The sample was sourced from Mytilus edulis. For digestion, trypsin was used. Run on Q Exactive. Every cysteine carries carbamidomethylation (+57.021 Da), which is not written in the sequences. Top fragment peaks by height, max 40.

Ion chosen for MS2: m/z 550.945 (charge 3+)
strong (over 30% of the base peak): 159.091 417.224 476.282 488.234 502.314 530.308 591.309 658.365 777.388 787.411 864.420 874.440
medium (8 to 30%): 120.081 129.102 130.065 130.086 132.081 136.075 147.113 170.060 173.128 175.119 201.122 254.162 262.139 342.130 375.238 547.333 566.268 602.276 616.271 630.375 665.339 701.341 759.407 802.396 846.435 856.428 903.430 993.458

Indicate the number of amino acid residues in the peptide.
Residue count: 13.

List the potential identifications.
RPYIQESWDTSIR
Assignment confidence: 99%
Other candidates: nothing close

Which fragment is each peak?
- immonium Y, 136.075
- immonium W, 159.091
- internal SI-CO, 173.128
- y1, 175.119
- internal SI, 201.122
- b2, 254.162
- y3, 375.238
- b3, 417.224
- y4, 476.282
- y8-H2O^2, 488.234
- a4, 502.314
- b4, 530.308
- y5, 591.309
- a5, 630.375
- b5, 658.365
- y6, 777.388
- b6, 787.411
- b7-H2O, 856.428
- y7, 864.420
- b7, 874.440
- y8, 993.458

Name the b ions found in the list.
b2, b3, b4, b5, b6 and b7.

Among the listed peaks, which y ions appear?
y1, y3, y4, y5, y6, y7 and y8.

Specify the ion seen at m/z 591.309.
The peak at m/z 591.309 comes from y5, that is, the last 5 residues (DTSIR), charge 1+.